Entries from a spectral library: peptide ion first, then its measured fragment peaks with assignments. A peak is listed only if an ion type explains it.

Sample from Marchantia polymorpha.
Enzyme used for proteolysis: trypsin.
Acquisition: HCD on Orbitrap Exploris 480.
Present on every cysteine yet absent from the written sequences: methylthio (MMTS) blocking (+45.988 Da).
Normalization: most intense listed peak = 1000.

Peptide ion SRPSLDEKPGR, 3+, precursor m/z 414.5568
'155.08': 26 = int(PG)
'165.10': 78 = y3^2+
'175.12': 188 = y1
'185.09': 32 = int(PS)
'215.11': 20 = y2-NH3
'220.63': 28 = y4-NH3^2+
'227.11': 155 = b2-NH3
'229.15': 59 = y4^2+
'232.14': 47 = y2
'244.14': 109 = b2
'284.66': 159 = y5-H2O^2+
'293.67': 33 = y5^2+
'312.17': 83 = y3-NH3
'329.19': 1000 = y3
'408.55': 28 = precursor-H2O^3+
'410.21': 43 = b4-H2O
'428.22': 106 = b4
'457.29': 89 = y4
'513.31': 91 = a5
'541.31': 72 = b5
'586.33': 60 = y5
'639.31': 19 = b6-NH3
'656.34': 560 = b6
'701.36': 49 = y6
'757.38': 121 = a7
'785.38': 182 = b7
Assignment confidence: very strong, 99%